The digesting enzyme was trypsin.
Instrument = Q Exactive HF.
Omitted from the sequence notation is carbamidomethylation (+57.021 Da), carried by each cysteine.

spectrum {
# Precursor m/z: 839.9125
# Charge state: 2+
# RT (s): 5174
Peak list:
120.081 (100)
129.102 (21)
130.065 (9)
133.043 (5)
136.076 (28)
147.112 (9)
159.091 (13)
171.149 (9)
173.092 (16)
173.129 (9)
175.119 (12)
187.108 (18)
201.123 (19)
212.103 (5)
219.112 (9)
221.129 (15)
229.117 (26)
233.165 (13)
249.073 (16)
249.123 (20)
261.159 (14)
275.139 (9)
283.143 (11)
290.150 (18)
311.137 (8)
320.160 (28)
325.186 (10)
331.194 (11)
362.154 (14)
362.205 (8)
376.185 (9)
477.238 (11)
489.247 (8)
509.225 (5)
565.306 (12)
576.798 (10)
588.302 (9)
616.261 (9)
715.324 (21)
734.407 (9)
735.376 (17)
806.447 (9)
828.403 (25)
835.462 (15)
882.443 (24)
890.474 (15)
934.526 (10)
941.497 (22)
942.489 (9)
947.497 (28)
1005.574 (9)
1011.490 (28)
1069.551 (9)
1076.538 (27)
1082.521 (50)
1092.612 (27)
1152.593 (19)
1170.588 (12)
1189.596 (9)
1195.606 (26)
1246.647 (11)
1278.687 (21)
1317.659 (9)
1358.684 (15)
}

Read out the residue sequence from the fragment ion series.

With m/z 839.9125 and charge 2+, the precursor has a neutral mass of 1677.810 Da.

For the y series, read from the C-terminus and start from water plus a proton (19.018):
y2 249.073: +230.055 = perhaps D + D
y3 362.154: +113.081 = L/I
y4 509.225: +147.071 = F
Gap from the last y ion to MH+: 1169.59 = an unread stretch

Take a proton (1.007) as the start and read the b series from the N-terminus:
b ion 616.261: +615.254 = an unread stretch
b ion 715.324: +99.063 = V
b ion 828.403: +113.079 = L/I
b ion 941.497: +113.094 = L/I
b ion 1069.551: +128.054 = Q
b ion 1170.588: +101.037 = T
b ion 1317.659: +147.071 = F
The last b ion falls 343.15 short of MH+ minus water, which corresponds to an unread stretch

These steps get as far as [615.254]VLLQTFL[230.055], leaving the gaps open. I and L are not distinguished.

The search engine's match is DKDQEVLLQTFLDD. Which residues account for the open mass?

615.254: DKDQE, 615.250 by calculation
230.055: DD, 230.054 by calculation
Peptide mass: 1677.810 Da (calculated).

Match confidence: secure, 99%
Marked peaks:
* 120.081 = F immonium
* 249.073 = y2
* 362.154 = y3
* 362.205 = TFL internal
* 376.185 = FLD internal
* 509.225 = y4
* 576.798 = b10-H2O++
* 616.261 = b5
* 715.324 = b6
* 828.403 = b7
* 941.497 = b8
* 1069.551 = b9
* 1152.593 = b10-H2O
* 1170.588 = b10
* 1317.659 = b11